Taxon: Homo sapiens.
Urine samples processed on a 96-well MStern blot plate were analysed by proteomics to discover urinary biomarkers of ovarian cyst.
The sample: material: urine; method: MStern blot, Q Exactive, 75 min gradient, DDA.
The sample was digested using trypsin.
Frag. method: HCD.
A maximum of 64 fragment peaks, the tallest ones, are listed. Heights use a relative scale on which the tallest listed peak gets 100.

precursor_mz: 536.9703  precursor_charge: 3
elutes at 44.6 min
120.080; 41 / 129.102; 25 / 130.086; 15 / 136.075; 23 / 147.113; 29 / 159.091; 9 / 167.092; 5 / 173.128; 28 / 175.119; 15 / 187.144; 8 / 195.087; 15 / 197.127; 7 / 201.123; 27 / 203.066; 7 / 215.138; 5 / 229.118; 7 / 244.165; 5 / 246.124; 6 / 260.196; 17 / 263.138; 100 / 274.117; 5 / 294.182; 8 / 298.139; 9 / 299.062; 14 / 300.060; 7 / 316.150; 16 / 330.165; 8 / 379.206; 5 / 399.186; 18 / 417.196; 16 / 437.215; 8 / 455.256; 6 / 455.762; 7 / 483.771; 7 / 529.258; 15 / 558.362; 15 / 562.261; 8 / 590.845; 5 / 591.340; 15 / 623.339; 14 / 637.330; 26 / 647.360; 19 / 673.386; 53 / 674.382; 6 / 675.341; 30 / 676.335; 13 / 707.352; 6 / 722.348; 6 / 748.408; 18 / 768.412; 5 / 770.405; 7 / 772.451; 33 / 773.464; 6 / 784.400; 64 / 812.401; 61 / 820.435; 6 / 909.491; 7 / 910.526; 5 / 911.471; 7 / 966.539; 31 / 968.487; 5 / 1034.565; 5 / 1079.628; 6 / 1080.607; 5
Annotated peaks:
147.113 y1
260.196 y2
558.362 y5
673.386 y6
772.451 y7
455.256 y8^2
966.539 y9
483.771 y9^2
1079.628 y10
748.408 y14^2
201.123 b2
316.150 b3
129.102 y1-18
130.086 y1-17
298.139 b3-18
173.128 a2
330.165 DLT internal
417.196 SDLT internal
455.762 y8^2+i
Peptide matches: {"ISDLTLGHVN[+0.9840]GLQLK": "98%"}
Formula: C71H121N19O23
Error: +0.5 ppm
Share of listed intensity explained: 35%
Bond coverage: 11 of 14